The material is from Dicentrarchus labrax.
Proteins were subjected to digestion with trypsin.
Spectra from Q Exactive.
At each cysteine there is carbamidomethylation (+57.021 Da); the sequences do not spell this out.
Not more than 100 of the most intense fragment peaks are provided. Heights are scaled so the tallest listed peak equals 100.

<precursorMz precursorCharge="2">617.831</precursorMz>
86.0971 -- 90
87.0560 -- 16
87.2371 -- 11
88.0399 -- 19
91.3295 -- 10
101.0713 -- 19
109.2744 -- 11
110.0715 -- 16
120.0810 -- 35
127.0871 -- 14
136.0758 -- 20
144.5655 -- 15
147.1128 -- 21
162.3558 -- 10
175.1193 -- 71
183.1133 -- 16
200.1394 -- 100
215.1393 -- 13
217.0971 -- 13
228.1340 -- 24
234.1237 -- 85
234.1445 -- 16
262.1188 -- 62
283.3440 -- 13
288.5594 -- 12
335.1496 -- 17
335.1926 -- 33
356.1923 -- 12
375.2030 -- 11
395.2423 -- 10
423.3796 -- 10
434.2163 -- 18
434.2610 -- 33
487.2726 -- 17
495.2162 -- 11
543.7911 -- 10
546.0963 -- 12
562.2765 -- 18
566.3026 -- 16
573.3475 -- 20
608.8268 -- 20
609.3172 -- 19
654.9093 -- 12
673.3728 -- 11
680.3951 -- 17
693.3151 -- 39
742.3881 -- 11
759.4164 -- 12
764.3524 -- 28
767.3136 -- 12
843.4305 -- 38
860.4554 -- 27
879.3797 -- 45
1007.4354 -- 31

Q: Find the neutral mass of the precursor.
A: Result 1233.647 Da; calc: (m/z − 1.00728) × 2.

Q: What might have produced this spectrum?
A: NFITADELRR
Confidence: 99%
Alternative assignments: none found

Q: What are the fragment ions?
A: immonium L/I = 86.10, a2 = 234.12, y1 = 175.12, b2 = 262.12, y7-NH3 = 843.43, immonium F = 120.08, y7 = 860.46, y4 = 573.35, p-H2O++ = 608.83, immonium D = 88.04, p-NH3++ = 609.32, y8++ = 487.27, a1 = 87.06, internal IT = 215.14, y6 = 759.42, y6-NH3 = 742.39, b3 = 375.20
Probably mixed in: NLQDAMQVCR/2 at m/z 617.79, with b2 = 228.13, y2 = 335.15, b3 = 356.19, y3 = 434.22, y4 = 562.28, y5 = 693.32, y6 = 764.35, y7 = 879.38, y8 = 1007.44